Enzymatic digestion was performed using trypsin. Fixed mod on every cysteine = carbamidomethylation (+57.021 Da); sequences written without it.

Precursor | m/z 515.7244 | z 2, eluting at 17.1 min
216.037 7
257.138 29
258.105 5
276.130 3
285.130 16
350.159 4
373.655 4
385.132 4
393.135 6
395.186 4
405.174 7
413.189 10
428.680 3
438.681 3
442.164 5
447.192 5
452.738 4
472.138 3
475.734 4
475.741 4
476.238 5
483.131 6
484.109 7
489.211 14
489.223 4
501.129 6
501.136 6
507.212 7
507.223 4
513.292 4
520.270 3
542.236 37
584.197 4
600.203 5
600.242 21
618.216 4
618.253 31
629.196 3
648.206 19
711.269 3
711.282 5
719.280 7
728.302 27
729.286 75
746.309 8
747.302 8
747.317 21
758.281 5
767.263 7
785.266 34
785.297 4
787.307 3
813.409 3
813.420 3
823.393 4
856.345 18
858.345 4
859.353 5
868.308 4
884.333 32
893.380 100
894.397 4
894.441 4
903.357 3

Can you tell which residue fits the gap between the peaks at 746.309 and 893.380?
Here the gap is 147.071, a match for phenylalanine (F) with its residue mass of 147.068.

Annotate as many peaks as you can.
257.138: a2+
285.130: b2+
373.655: y5++
393.135: b5++
395.186: b3-H2O+
405.174: FQE internal
413.189: b3+
438.681: y6-NH3++
447.192: y6++
489.211: y3+
501.136: QEY[+79.9663] internal
507.212: p-NH3++
542.236: b4+
600.203: QEY[+79.9663]V internal
600.242: y4-H2O+
618.253: y4+
648.206: FQEY[+79.9663] internal
728.302: y5-H2O+
729.286: y5-NH3+
746.309: y5+
767.263: b5-H2O+
785.266: b5+
884.333: b6+
893.380: y6+

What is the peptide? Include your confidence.
HFQEY[+79.9663]VK (99%)